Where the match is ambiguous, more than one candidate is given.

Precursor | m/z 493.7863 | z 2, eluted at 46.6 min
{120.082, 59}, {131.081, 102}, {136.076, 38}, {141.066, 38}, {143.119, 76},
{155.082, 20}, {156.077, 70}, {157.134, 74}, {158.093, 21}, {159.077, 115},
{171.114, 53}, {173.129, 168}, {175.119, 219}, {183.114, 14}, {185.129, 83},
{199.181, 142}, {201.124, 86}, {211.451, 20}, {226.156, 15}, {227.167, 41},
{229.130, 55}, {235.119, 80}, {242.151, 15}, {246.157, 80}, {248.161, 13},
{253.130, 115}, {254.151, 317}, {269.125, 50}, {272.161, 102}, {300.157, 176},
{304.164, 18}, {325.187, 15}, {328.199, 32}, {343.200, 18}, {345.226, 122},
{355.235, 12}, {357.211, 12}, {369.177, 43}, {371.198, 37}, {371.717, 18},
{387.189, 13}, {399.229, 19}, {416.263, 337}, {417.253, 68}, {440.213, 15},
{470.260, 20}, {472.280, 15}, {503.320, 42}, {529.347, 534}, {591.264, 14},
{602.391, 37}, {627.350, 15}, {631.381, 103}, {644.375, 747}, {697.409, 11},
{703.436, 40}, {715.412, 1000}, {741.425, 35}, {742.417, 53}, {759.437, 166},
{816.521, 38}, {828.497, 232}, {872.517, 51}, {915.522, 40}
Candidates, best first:
1) ASLADLAVAR (confidence 99%)
Chemical formula: C42H75N13O14; Mass error: +2.4 ppm; Share of listed intensity explained: 77%; Bonds covered: 9 of 9; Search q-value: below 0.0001; Species: Brucella abortus; Observed mass: 985.558 Da
Matched peaks: 131.081 is a2, 141.066 is b2-H2O, 143.119 is int. AV-CO, 157.134 is int. LA-CO, 158.093 is y1-NH3, 159.077 is b2, 171.114 is int. AV, 173.129 is int. SL-CO, 175.119 is y1, 183.114 is int. SL-H2O, 185.129 is int. LA, 201.124 is int. SL, 229.130 is y2-NH3, 242.151 is int. AVA, 246.157 is y2, 254.151 is b3-H2O, 272.161 is b3, 300.157 is int. LAD, 325.187 is b4-H2O, 328.199 is y3-NH3, 343.200 is b4, 345.226 is y3, 355.235 is int. LAVA, 387.189 is int. SLAD, 416.263 is y4, 440.213 is b5-H2O, 529.347 is y5, 627.350 is y6-NH3, 644.375 is y6, 715.412 is y7, 828.497 is y8, 915.522 is y9

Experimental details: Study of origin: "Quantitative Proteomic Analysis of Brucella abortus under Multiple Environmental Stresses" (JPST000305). Material from Brucella abortus was analysed. Cells were washed, sonicated in lysis buffer, then proteins were reduced, alkylated and trypsin-digested in solution. Nano-LC C18, 195 min gradient, Q Exactive HF, data-dependent top-15 HCD, label-free quantification with Proteome Discoverer/SEQUEST. Sample details: strain: 104-M; material: cells. Proteins were proteolysed with trypsin.